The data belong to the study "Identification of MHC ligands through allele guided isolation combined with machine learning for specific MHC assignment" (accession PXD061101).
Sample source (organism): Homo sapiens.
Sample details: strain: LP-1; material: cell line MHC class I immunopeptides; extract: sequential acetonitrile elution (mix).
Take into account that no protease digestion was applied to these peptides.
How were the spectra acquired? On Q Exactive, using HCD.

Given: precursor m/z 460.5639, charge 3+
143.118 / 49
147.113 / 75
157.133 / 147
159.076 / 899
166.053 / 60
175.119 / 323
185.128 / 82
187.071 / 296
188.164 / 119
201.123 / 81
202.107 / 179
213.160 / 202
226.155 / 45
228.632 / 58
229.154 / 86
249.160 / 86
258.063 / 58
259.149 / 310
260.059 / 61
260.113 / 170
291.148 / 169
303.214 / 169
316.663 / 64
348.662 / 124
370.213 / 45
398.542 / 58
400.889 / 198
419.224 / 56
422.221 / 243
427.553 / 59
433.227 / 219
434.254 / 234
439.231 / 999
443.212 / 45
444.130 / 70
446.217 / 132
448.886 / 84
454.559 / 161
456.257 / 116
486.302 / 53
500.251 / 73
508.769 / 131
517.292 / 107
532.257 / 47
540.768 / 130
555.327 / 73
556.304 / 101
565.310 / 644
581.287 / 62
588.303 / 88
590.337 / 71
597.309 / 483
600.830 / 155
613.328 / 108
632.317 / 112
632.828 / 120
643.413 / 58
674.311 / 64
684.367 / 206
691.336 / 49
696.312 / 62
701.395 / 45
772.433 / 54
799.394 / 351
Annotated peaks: y1 (175.119) | y2 (303.214) | y3 (434.254) | y4 (581.287) | y4++ (291.148) | y5 (696.312) | y5++ (348.662) | y8++ (540.768) | y9++ (597.309) | y9+++ (398.542) | y10++ (632.828) | y10+++ (422.221) | b2 (187.071) | b4 (456.257) | b4++ (228.632) | b5 (555.327) | b6 (684.367) | b7 (799.394) | y4-CH4SO (517.292) | y4-CH4SO++ (259.149) | y5-CH4SO (632.317) | y5-CH4SO++ (316.663) | y8-CH4SO++ (508.769) | y8-NH3++ (532.257) | y9-CH4SO++ (565.310) | y9-H2O++ (588.303) | y10-CH4SO++ (600.830) | b4-NH3 (439.231) | a2 (159.076) | precursor-H2O+++ (454.559) | int(AL-CO) (157.133) | int(AL) (185.128)
Likeliest peptide: DALRVEDM[Oxidation]MKR
Probability correct: 90%
Lower-ranked matches: DALRVEDMM[Oxidation]KR, probability 10%
Formula: C55H98N18O19S2 | Calculated mass: 1378.6697 Da | Precursor error: +0.1 ppm | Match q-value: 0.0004 | Protein match: Superkiller complex protein 2 (SKIC2, Q15477) | Protein positions: 758-768 | Species: Homo sapiens | Order not fixed by the main ion series: none